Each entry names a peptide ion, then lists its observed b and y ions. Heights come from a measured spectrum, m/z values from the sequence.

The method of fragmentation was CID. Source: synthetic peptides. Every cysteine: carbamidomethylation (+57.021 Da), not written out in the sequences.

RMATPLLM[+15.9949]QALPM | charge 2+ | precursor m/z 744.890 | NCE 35
247.111 38 y2
288.149 1 b2
359.186 3 b3
360.195 5 y3
392.231 3 b7++
431.232 3 y4
460.234 9 b4
529.778 8 b9++
557.286 19 b5
559.291 4 y5
565.296 43 b10++
621.839 77 b11++
670.365 37 b12++
670.370 37 b6
706.326 12 y6
783.455 12 b7
819.410 3 y7
930.490 6 b8
932.494 1 y8
1029.547 10 y9
1058.549 3 b9
1129.586 10 b10
1130.595 5 y10
1201.632 1 y11
1242.670 100 b11
1332.672 1 y12
1339.723 2 b12

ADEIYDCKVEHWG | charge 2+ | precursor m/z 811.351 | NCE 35
262.119 6 y2
316.114 20 b3
378.195 1 y6++
399.178 17 y3
429.198 15 b4
458.211 9 y7++
498.211 4 b8++
515.724 4 y8++
528.220 11 y4
592.261 9 b5
597.256 12 y9++
612.266 6 b10++
627.289 21 y5
653.798 39 y10++
680.796 100 b11++
707.288 14 b6
718.319 85 y11++
755.383 18 y6
773.835 98 b12++
867.319 8 b7
915.414 47 y7
995.414 5 b8
1030.441 43 y8
1094.482 22 b9
1193.504 78 y9
1223.525 40 b10
1306.589 5 y10
1360.584 37 b11
1435.631 1 y11

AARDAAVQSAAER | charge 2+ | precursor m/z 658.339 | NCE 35
299.183 16 b3
304.162 3 y2
328.180 1 b7++
331.167 1 y6++
375.199 7 y3
392.209 2 b8++
414.210 53 b4
416.220 1 y8++
435.725 4 b9++
446.236 12 y4
471.244 2 b10++
485.247 8 b5
506.762 3 b11++
509.252 1 y10++
533.268 34 y5
556.284 21 b6
571.283 2 b12++
587.302 20 y11++
622.821 9 y12++
661.326 3 y6
760.395 57 y7
783.411 33 b8
831.432 62 y8
870.443 14 b9
902.469 100 y9
941.480 32 b10
1012.517 29 b11
1017.496 67 y10
1141.560 83 b12

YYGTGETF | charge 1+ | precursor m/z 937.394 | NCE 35
267.134 1 y2
327.134 4 b2
384.155 1 b3
453.198 2 y4
485.203 14 b4
542.225 7 b5
554.246 12 y5
611.267 68 y6
671.267 39 b6
772.315 100 b7
774.330 13 y7

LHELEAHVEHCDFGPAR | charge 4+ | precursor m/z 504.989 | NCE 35
172.108 1 y3++
175.119 3 y1
246.156 1 y2
247.142 1 b4++
251.150 28 b2
274.153 1 y5++
277.477 1 b7+++
343.209 11 y3
347.182 1 b6++
353.514 1 b9+++
363.491 1 y9+++
380.193 5 b3
396.514 1 y10+++
399.200 3 b10+++
400.230 33 y4
411.682 20 y7++
415.711 13 b7++
442.200 10 y11+++
465.246 6 b8++
465.879 100 y12+++
480.211 6 y8++
508.893 2 y13+++
529.767 1 b9++
539.909 17 b13+++
544.733 6 y9++
547.299 46 y5
558.916 16 b14+++
589.602 95 y15+++
594.267 21 y10++
598.296 28 b10++
614.946 1 b16+++
622.320 22 b5
662.326 12 y6
678.312 2 b11++
693.357 4 b6
698.315 4 y12++
735.825 12 b12++
762.836 6 y13++
809.359 1 b13++
822.356 2 y7
830.416 1 b7
837.870 2 b14++
886.396 1 b15++
929.484 1 b8
959.415 1 y8
1058.526 2 b9
1088.458 1 y9

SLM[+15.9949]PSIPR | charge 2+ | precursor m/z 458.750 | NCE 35
175.119 1 y1
201.123 8 b2
272.172 9 y2
285.174 1 y5++
348.159 19 b3
358.692 93 y6++
385.256 1 y3
415.234 1 y7++
445.212 1 b4
472.288 1 y4
532.244 1 b5
569.341 100 y5
645.328 5 b6
716.376 17 y6
742.380 1 b7

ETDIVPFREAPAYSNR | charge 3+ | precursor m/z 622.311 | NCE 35
175.119 1 y1
231.098 1 b2
270.132 1 y4++
289.162 1 y2
346.124 1 b3
354.177 14 y6++
376.194 1 y3
389.696 1 y7++
454.217 1 y8++
459.209 2 b4
479.753 1 b8++
532.268 1 y9++
539.257 4 y4
544.275 1 b9++
558.277 4 b5
579.793 6 b10++
605.802 2 y10++
610.294 6 y5
628.320 1 b11++
654.328 100 y11++
655.330 13 b6
663.838 1 b12++
703.862 29 y12++
707.347 18 y6
745.370 1 b13++
760.404 3 y13++
778.384 1 y7
802.398 1 b7
817.918 10 y14++
845.907 1 b15++
868.442 1 y15++
907.427 1 y8
958.499 1 b8
1063.528 1 y9
1087.542 1 b9
1158.579 1 b10
1255.632 1 b11

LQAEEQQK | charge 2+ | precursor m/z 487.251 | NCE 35
147.113 3 y1
242.150 33 b2
275.171 5 y2
313.187 6 b3
331.161 2 y5++
366.680 2 y6++
403.230 6 y3
430.709 9 y7++
442.230 8 b4
532.273 9 y4
571.272 3 b5
661.315 13 y5
699.331 3 b6
732.352 100 y6
827.389 6 b7
860.411 2 y7

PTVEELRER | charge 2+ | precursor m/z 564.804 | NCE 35
175.119 4 y1
199.108 3 b2
287.177 2 y4++
298.176 2 b3
304.162 3 y2
351.698 3 y5++
413.227 1 b7++
416.220 1 y6++
427.219 3 b4
460.263 2 y3
465.754 5 y7++
477.748 1 b8++
516.278 5 y8++
556.261 100 b5
573.347 5 y4
669.345 1 b6
702.389 5 y5
825.446 4 b7
831.432 2 y6
930.500 2 y7
954.489 15 b8
1031.548 1 y8

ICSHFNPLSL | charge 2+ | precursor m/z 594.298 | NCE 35
219.134 26 y2
274.122 1 b2
323.144 1 b5++
332.218 1 y3
361.154 1 b3
380.166 2 b6++
414.224 1 y7++
429.271 51 y4
457.740 1 y8++
485.234 39 b8++
498.213 2 b4
528.750 100 b9++
537.755 5 y9++
543.314 3 y5
645.281 4 b5
690.382 2 y6
759.324 39 b6
827.441 3 y7
856.377 7 b7
914.473 4 y8
969.461 68 b8
1056.493 4 b9
1074.504 1 y9